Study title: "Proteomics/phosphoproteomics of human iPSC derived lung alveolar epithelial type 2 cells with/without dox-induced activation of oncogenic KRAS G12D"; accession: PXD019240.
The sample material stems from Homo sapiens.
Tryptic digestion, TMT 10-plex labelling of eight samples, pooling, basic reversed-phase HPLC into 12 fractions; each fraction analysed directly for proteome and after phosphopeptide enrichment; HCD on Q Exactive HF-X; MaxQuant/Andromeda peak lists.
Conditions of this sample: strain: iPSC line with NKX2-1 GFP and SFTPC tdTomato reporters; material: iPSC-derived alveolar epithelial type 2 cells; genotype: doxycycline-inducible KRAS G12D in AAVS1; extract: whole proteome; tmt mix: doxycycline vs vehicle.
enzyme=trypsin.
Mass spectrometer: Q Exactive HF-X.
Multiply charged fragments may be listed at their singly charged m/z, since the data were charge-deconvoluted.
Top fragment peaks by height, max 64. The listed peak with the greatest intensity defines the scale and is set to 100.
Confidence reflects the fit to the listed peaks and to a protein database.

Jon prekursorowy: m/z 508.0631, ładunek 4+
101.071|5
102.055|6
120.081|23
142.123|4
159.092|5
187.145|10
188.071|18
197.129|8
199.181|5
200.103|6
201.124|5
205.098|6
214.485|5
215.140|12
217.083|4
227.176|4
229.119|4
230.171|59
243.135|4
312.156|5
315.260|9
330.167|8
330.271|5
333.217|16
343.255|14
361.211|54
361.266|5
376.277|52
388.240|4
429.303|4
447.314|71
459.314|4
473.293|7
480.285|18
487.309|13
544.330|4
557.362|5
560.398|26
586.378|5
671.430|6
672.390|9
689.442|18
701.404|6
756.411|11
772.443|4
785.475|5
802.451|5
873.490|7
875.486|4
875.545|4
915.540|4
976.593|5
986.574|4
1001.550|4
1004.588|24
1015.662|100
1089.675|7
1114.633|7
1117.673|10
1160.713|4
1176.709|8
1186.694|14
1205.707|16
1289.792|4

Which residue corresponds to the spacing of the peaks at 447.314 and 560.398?
That is a gap of 113.084, so it matches leucine or isoleucine (L/I) (residue mass 113.084).

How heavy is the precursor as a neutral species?
2028.223 Da, from (m/z − 1.00728) × 4.

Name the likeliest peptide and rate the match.
LTDLDK[TMT6plex]AQLLEIAK[TMT6plex] - 99%

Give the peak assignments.
376.28 y1+
447.31 y2+
560.40 y3+
689.44 y4+
215.14 b2+
330.17 b3+
915.54 b6+
986.57 b7+
1114.63 b8+
429.30 y2-H2O+
671.43 y4-H2O+
197.13 b2-H2O+
312.16 b3-H2O+
187.15 a2+
544.33 internal-DK[TMT6plex]A
557.36 internal-K[TMT6plex]AQ
586.38 internal-LDK[TMT6plex]
672.39 internal-DK[TMT6plex]AQ
701.40 internal-DLDK[TMT6plex]
101.07 imm(Q)
102.06 imm(E)
230.17 cleaved tag

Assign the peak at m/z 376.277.
Ion y1+ is the peak at m/z 376.277: the last residue (K), charge 1+.

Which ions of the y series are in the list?
y1, y2, y3 and y4.